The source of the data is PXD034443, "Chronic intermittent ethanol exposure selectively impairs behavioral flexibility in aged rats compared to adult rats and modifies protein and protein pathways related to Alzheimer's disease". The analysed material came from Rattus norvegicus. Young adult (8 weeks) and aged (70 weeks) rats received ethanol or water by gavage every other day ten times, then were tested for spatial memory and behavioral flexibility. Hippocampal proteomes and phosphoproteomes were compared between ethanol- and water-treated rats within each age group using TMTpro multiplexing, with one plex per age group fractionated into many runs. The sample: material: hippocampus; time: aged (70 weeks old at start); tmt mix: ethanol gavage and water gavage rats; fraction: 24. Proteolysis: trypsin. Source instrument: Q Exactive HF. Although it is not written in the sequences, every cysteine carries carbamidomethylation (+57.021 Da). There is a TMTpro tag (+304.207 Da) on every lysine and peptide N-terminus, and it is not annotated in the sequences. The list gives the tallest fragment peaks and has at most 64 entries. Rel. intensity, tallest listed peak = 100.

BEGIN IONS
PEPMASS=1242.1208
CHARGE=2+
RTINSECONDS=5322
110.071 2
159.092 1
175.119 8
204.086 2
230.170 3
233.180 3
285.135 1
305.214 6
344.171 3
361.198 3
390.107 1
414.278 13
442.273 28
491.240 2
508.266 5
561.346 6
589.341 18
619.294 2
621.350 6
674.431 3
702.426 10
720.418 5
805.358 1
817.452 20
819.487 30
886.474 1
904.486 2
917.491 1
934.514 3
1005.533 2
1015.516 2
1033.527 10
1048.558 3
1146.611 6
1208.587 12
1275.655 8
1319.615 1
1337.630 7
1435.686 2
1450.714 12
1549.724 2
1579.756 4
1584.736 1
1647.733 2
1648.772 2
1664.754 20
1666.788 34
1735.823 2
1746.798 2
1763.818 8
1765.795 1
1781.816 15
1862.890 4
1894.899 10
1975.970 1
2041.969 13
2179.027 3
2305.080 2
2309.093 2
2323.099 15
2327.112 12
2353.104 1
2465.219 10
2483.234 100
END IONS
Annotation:
  175.119 y1+ +R
  361.198 y2+ +W
  508.266 y3+ +F
  621.350 y4+ +L
  720.418 y5+ +V
  819.487 y6+ +V
  934.514 y7+ +D
  1048.558 y8+ +N
  1208.587 y9+ +C
  1337.630 y10+ +E
  1450.714 y11+ +L
  1579.756 y12+ +E
  1666.788 y13+ +S
  1781.816 y14+ +D
  1894.899 y15+ +I
  2041.969 y16+ +F
  442.273 b1+ +H
  589.341 b2+ +F
  702.426 b3+ +I
  817.452 b4+ +D
  904.486 b5+ +S
  1033.527 b6+ +E
  1146.611 b7+ +L
  1275.655 b8+ +E
  1435.686 b9+ +C
  1549.724 b10+ +N
  1664.754 b11+ +D
  1763.818 b12+ +V
  1862.890 b13+ +V
  1975.970 b14+ +L
  344.171 y2-NH3+
  491.240 y3-NH3+
  917.491 y7-NH3+
  1319.615 y10-H2O+
  1648.772 y13-H2O+
  886.474 b5-H2O+
  1015.516 b6-H2O+
  1647.733 b11-NH3+
  1746.798 b12-NH3+
  414.278 a1+
  561.346 a2+
  674.431 a3+
  1005.533 a6+
  1735.823 a12+
  2483.234 parent+
  390.107 internal CND
  110.071 Imm-H
  159.092 Imm-W
  305.214 whole tag
Possible identities:
* HFIDSELECNDVVLFWR, probability 99%
Molecular formula: C107[13C]7H168N26[15N]2O32S; Monoisotopic mass: 2482.2276 Da; Share of listed intensity explained: 88%; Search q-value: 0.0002; Protein's organism: Rattus norvegicus; Measured neutral mass: 2482.227 Da